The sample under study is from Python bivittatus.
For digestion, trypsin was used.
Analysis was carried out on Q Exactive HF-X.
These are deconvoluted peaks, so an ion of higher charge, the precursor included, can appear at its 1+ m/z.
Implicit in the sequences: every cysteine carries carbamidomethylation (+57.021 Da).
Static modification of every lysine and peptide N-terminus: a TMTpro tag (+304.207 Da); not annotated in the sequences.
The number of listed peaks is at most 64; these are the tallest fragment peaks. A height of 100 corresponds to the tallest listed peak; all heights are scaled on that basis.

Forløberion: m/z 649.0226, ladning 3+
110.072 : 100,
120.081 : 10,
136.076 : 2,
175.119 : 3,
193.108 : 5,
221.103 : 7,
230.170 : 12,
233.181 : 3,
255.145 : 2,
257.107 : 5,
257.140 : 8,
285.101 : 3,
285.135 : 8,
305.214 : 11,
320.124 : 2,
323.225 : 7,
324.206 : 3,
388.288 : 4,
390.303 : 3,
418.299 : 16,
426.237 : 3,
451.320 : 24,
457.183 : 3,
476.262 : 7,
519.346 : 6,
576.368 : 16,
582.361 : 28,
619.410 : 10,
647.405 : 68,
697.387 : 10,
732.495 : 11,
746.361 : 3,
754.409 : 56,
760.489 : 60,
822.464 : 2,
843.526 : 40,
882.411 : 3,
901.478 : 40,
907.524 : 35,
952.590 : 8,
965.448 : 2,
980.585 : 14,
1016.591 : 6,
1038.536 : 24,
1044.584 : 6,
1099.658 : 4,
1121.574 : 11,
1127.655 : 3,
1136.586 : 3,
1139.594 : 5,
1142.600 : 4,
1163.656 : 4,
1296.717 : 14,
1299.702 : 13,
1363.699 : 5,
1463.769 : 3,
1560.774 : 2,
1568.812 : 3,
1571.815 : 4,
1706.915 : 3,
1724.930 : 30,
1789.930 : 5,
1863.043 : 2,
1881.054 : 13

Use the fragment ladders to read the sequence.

The precursor sits at m/z 649.0226 with charge 3+, so the neutral mass is 1944.046 Da.

Take water plus a proton (19.018) as the start and read the y series from the C-terminus:
y1 451.320: +432.302 = K(+304.21)
y2 582.361: +131.041 = M
y3 697.387: +115.026 = tentatively D
y4 754.409: +57.022 = G
y5 901.478: +147.069 = F
y6 1038.536: +137.058 = H
Gap between the last y ion and the whole peptide (MH+): 906.52 = a gap that this step does not resolve

b ions: N-terminus first, starting mass one proton (1.007):
b1 418.299: +417.292 = L/I with the terminal +304.21
b2 519.346: +101.047 = T
b3 576.368: +57.022 = G
b4 647.405: +71.037 = A
b5 760.489: +113.084 = L/I
b6 907.524: +147.035 = M(+15.99)
b7 1044.584: +137.060 = H
b 1363.699: +319.115 = a gap that this step does not resolve
(MH+ - H2O) less the final b ion: 563.34 = maybe K(+304.21) + M; order not shown

Combined: LTGALM[+15.9949]HFG<115.026>MK. These steps give only the mass of each gap. Any L could be I.

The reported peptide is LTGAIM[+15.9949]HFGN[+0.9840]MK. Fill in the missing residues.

- N[+0.9840]: calculated 115.027, observed 115.026
Its calculated mass is 1944.046 Da, and the precursor gives 1944.046.

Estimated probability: 99%
Marked peaks: y1 451.320; y2 582.361; y3 697.387; y4 754.409; y5 901.478; y6 1038.536; b1 418.299; b2 519.346; b3 576.368; b4 647.405; b5 760.489; b6 907.524; b7 1044.584; b10 1363.699; y7-CH4SO 1121.574; y11-CH4SO 1463.769; b6-CH4SO 843.526; b7-CH4SO 980.585; b8-CH4SO 1127.655; b10-CH4SO 1299.702; a1 390.303; a4 619.410; a5 732.495; a7 1016.591; int. M[+15.9949]H-CO 257.107; int. HF-CO 257.140; int. M[+15.9949]H 285.101; int. HF 285.135; int. FGN[+0.9840] 320.124; int. HFGN[+0.9840] 457.183; imm(H) 110.072; imm(F) 120.081; cleaved tag 305.214